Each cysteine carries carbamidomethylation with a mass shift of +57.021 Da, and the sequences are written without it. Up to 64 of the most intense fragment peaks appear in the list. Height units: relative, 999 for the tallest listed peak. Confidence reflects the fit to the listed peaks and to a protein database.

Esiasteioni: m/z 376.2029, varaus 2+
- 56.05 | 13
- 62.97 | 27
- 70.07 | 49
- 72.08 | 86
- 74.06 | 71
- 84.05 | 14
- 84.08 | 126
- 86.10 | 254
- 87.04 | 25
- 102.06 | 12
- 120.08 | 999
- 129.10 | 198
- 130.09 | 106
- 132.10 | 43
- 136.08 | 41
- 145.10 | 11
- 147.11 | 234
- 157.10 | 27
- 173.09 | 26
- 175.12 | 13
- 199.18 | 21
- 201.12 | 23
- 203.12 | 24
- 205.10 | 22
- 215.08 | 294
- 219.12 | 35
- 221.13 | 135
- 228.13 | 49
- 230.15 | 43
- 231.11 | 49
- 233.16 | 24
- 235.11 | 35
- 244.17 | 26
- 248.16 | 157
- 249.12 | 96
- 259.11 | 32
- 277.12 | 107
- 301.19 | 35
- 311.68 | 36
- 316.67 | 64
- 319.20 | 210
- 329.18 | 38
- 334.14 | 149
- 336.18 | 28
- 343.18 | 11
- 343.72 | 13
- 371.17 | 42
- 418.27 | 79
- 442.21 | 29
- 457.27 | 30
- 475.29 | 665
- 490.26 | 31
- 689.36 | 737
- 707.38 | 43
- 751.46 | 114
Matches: {"[Formyl]-TFGVATK": "moderate", "T[Formyl]FGVATK": "very weak"}
From protein: Phragmoplastin DRP1C (DRP1C, Q8LF21)
Ion assignments for the leading candidate:
* 147.11 = y1
* 248.16 = y2
* 319.20 = y3
* 418.27 = y4
* 475.29 = y5
* 311.68 = y6++
* 277.12 = b2
* 334.14 = b3
* 129.10 = y1-H2O
* 130.09 = y1-NH3
* 230.15 = y2-H2O
* 301.19 = y3-H2O
* 201.12 = y4-NH3++
* 457.27 = y5-H2O
* 259.11 = b2-H2O
* 102.06 = a1
* 249.12 = a2
* 145.10 = internal-AT-CO
* 157.10 = internal-GV
* 173.09 = internal-AT
* 205.10 = internal-FG
* 228.13 = internal-GVA
* 329.18 = internal-GVAT
* 72.08 = imm(V)
* 74.06 = imm(T)
* 84.08 = imm(K-NH3)
* 120.08 = imm(F)

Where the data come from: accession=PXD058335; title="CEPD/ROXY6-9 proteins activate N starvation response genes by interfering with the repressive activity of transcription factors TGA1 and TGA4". Sample origin: Arabidopsis thaliana. The sample: strain: Col-0; material: root; treatment: biotin 150 µM, 1 h; extract: streptavidin pull-down of biotinylated proteins. Peptides were produced with trypsin as the protease. Instrument | Q Exactive HF. Multiply charged fragments may be listed at their singly charged m/z, since the data were charge-deconvoluted.